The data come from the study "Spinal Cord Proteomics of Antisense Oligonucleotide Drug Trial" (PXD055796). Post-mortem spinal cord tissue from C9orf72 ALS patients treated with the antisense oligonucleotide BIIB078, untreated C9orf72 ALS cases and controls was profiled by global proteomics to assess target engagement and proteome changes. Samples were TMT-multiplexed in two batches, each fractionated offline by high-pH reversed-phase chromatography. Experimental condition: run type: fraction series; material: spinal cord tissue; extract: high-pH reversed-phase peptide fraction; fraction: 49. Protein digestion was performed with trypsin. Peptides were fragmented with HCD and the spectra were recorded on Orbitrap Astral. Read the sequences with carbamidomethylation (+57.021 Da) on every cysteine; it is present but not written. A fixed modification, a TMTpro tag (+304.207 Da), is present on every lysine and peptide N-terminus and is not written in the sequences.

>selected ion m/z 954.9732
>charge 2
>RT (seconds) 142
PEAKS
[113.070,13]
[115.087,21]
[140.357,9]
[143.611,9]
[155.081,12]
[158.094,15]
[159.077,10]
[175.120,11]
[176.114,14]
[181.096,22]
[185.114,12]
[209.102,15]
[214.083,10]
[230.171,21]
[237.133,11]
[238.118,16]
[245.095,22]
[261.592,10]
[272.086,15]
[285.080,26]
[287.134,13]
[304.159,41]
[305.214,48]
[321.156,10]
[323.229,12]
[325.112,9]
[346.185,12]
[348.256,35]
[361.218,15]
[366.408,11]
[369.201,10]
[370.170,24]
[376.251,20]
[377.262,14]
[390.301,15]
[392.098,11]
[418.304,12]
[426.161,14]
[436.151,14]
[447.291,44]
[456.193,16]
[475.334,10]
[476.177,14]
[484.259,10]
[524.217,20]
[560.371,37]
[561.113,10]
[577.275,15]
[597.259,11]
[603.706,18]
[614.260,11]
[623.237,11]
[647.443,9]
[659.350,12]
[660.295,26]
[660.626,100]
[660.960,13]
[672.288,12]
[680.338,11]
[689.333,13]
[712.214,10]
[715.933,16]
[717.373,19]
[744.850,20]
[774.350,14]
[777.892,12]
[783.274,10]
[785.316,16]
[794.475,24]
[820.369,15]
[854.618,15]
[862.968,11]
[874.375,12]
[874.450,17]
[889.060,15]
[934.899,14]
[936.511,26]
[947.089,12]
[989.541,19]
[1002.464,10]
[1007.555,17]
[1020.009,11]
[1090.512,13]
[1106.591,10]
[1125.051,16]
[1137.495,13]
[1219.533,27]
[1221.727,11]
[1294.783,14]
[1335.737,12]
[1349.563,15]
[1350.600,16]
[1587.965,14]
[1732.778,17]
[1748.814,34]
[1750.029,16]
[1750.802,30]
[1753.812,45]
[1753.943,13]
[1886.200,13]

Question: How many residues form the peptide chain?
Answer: 14 residues.

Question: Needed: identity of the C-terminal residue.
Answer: Arginine, i.e. R.

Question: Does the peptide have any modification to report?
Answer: None to report.

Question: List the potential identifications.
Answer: AALMESQGQQQEER (prob. 0.99)

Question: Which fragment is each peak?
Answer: 175.120 = y1; 304.159 = y2; 689.333 = y5; 1002.464 = y8; 1349.563 = y11; 376.251 = b1; 447.291 = b2; 560.371 = b3; 158.094 = y1-NH3; 287.134 = y2-NH3; 672.288 = y5-NH3; 348.256 = a1; 305.214 = cleaved tag

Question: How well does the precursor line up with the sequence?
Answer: The computed m/z is 954.9739; the error is therefore -0.7 ppm.

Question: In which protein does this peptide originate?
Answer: Nuclear mitotic apparatus protein 1 (NUMA1, Q14980), residues 986 to 999.

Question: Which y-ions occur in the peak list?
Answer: y1, y2, y5, y8 and y11.